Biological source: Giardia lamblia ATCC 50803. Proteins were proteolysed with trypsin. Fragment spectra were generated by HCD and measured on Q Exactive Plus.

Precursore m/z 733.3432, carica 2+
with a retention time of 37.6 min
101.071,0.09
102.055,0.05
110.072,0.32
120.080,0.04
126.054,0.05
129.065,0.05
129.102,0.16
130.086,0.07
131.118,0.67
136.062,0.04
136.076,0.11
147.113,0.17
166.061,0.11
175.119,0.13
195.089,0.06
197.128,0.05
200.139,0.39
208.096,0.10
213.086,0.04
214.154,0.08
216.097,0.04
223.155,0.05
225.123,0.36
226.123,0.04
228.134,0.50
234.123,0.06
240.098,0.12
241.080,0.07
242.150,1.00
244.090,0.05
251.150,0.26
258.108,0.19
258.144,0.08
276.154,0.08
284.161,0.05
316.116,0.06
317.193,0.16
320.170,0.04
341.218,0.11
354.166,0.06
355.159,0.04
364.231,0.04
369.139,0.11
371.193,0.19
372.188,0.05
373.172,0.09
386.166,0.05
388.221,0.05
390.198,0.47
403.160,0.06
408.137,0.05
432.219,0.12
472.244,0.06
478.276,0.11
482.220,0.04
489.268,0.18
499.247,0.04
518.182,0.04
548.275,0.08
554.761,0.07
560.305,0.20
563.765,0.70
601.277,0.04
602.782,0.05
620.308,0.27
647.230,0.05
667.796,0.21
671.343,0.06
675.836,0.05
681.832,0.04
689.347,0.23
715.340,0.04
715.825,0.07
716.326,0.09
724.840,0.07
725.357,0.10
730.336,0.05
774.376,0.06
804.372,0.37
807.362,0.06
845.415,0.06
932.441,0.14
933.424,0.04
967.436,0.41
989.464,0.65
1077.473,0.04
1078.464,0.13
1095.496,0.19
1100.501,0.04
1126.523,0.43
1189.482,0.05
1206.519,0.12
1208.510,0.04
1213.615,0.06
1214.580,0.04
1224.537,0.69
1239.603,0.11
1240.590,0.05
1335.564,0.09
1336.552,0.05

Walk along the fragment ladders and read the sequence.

The precursor at m/z 733.3432 with charge 2+ has a neutral mass of 1464.672 Da.

Start at 19.018 (water plus a proton) and follow the y series from the C-terminus:
y1 147.113: +128.095 = K
y2 276.154: +129.041 = E
y3 390.198: +114.044 = N
y4 489.268: +99.070 = V
y5 560.305: +71.037 = A
y6 689.347: +129.042 = E
y7 804.372: +115.025 = D
y8 967.436: +163.064 = Y
y9 1095.496: +128.060 = Q
y10 1224.537: +129.041 = E
Remaining mass between the last y ion and MH+: 241.14 = a gap, perhaps L/I + Q

b ladder, starting at 1.007 for a proton, read from the N-terminus:
b2 242.150: +241.143 = a gap, perhaps L/I + Q
b3 371.193: +129.043 = E
b4 499.247: +128.054 = Q

Sequence with mass gaps: {241.143}EQYDEAVNEK.

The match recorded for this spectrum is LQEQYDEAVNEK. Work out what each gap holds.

241.143: LQ, 241.143 by calculation
Whole peptide: calculated 1464.673 Da, measured 1464.672.

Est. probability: 99%
Ions assigned: 101.071 Imm-Q | 102.055 Imm-E | 129.102 y1-H2O | 130.086 y1-NH3 | 136.076 Imm-Y | 147.113 y1 | 214.154 a2 | 216.097 internal NE-CO | 225.123 b2-NH3 | 240.098 internal QE-H2O | 242.150 b2 | 244.090 internal NE | 258.108 internal QE | 258.144 y2-H2O | 276.154 y2 | 316.116 internal DEA | 354.166 b3-NH3 | 371.193 b3 | 372.188 y3-H2O | 373.172 y3-NH3 | 386.166 internal QEQ | 390.198 y3 | 408.137 internal YDE | 472.244 y4-NH3 | 482.220 b4-NH3 | 489.268 y4 | 499.247 b4 | 560.305 y5 | 667.796 y11-H2O^2+ | 689.347 y6 | 804.372 y7 | 967.436 y8 | 1078.464 y9-NH3 | 1095.496 y9 | 1206.519 y10-H2O | 1224.537 y10 | 1335.564 y11-NH3
Probably mixed in: NIIHGSANLDDAAR [z=2] - 175.119 y1 | 228.134 b2 | 317.193 y3 | 341.218 b3 | 432.219 y4 | 478.276 b4 | 774.376 y7 | 845.415 y8 | 932.441 y9 | 989.464 y10 | 1126.523 y11 | 1239.603 y12